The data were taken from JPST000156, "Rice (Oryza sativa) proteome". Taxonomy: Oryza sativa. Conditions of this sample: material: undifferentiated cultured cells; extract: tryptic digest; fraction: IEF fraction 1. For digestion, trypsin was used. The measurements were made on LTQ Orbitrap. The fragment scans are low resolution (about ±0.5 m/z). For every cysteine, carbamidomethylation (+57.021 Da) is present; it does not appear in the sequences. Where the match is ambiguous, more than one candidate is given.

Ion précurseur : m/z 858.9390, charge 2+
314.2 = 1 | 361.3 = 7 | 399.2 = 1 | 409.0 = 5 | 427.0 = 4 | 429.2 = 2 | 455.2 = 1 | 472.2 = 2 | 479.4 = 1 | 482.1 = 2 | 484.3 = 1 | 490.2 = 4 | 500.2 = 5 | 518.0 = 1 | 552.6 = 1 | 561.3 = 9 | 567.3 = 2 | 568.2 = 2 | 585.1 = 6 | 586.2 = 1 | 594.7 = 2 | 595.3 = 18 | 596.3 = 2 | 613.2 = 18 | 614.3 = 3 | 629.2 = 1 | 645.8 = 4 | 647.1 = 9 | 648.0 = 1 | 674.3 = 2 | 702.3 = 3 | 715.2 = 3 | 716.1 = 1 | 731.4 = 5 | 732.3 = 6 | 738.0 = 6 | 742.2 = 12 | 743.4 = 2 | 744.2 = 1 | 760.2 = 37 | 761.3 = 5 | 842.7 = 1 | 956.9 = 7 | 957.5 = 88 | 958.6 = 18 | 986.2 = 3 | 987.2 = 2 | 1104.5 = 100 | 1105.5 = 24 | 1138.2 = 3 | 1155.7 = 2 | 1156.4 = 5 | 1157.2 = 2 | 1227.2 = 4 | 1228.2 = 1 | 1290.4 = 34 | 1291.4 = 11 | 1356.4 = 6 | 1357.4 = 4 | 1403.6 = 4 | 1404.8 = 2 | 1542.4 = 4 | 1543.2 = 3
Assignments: 361.3 [y(2)], 490.2 [y(3)], 561.3 [y(4)], 595.3 [b(5)-18], 596.3 [b(5)-18 iso1], 613.2 [b(5)], 614.3 [b(5) iso1], 645.8 [y(10)(2+)], 674.3 [y(5)], 702.3 [y(11)(2+)], 731.4 [y(6)], 732.3 [a(6)], 738.0 [y(12)(2+)], 742.2 [b(6)-18], 743.4 [b(6)-18 iso1], 760.2 [b(6)], 761.3 [b(6) iso1], 957.5 [y(8)], 958.6 [y(8) iso1], 1104.5 [y(9)], 1105.5 [y(9) iso1], 1156.4 [b(10)], 1157.2 [b(10) iso1], 1290.4 [y(10)], 1291.4 [y(10) iso1], 1403.6 [y(11)], 1404.8 [y(11) iso1]
Putative IDs:
  EIALWFPEGLAEWR (confidence 0.50)
  EIALWFPEGIAEWR (confidence 0.50)
The I/L forms fit the peaks equally well.
Neutral mass: 1715.863 Da